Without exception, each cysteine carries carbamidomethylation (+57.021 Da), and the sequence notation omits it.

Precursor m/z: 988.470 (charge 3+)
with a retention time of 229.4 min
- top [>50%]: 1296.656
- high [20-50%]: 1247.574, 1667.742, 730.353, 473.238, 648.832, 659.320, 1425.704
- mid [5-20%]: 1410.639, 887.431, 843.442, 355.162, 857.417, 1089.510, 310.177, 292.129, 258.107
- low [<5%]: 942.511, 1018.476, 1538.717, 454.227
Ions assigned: y2+ = 310.177; y3+ = 473.238; y4+ = 659.320; y5+ = 730.353; y6+ = 843.442; y7+ = 942.511; y10+ = 1296.656; y10++ = 648.832; y11+ = 1425.704; b7+ = 887.431; b8+ = 1018.476; b9+ = 1089.510; b11+ = 1247.574; b12+ = 1410.639; b13+ = 1538.717; b14+ = 1667.742; QE internal = 258.107; YQ internal = 292.129; QEP internal = 355.162; PEQV internal = 454.227
Suggested sequence: VREMIEEMASAYQEPEQVIAWYYK, probability 99%
Formula: C134H199N31O41S2; Calculated monoisotopic mass: 2962.3881 Da; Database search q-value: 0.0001; From protein: Trigger factor (tig, Q88KJ1); Position in protein: 366-389; Taxon: Pseudomonas putida; Order not fixed by the main ion series: V1-E7, S10-A11, P15-Q17, Y23-K24

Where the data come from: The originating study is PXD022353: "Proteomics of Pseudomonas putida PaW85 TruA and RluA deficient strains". The specimen is from Pseudomonas putida KT2440. The sample: strain: PaW85 (KT2440 isogenic); material: whole cells; genotype: truA deletion; medium: M9 glucose + casamino acids; time: mid-log phase. The sample was digested using trypsin. Run on LTQ Orbitrap XL.